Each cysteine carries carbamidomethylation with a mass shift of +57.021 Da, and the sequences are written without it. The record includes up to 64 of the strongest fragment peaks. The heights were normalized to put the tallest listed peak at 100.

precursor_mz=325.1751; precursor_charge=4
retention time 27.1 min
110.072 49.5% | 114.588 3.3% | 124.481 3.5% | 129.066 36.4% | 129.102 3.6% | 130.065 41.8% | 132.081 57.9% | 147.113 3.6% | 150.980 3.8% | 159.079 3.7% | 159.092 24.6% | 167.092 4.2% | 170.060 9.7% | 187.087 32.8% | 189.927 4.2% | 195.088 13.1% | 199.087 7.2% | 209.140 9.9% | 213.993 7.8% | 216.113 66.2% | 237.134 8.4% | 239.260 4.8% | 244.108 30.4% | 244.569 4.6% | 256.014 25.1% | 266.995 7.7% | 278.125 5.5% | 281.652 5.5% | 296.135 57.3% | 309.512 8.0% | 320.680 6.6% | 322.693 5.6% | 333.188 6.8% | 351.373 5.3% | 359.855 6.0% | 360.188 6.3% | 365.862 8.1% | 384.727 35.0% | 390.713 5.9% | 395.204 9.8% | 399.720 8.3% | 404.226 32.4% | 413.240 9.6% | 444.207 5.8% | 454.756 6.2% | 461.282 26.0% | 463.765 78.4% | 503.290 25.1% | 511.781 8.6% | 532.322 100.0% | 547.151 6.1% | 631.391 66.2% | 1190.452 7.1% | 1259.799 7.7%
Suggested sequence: GAGWTGHVAGTRK (near certain)
PTMs: none; Chemical formula: C56H88N20O16; Mass error: +2.0 ppm; Matched intensity: 63%; Backbone bonds with an ion: 8 of 12; Protein match: Nicotinate-nucleotide pyrophosphorylase [carboxylating] (QPRT, Q15274); Residues: 127-139; Taxon: Homo sapiens; Precursor neutral mass: 1296.671 Da; Stretches of unproven order: G1-A2, G3-W4, G10-R12
Fragment assignments: Imm-H at 110.072, b2+ at 129.066, y1-H2O+ at 129.102, y1+ at 147.113, Imm-W at 159.092, int. GH-CO at 167.092, int. GH at 195.088, int. HV-CO at 209.140, int. GW-CO at 216.113, int. HV at 237.134, int. GW at 244.108, int. TGH-H2O at 278.125, int. TGH at 296.135, y9+++ at 309.512, y7++ at 384.727, int. TGHV at 395.204, y8++ at 413.240, y9-H2O++ at 454.756, y4+ at 461.282, y9++ at 463.765, y5+ at 532.322, y6+ at 631.391

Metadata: Species sampled: Homo sapiens. Enzyme: trypsin. Fragmentation | HCD.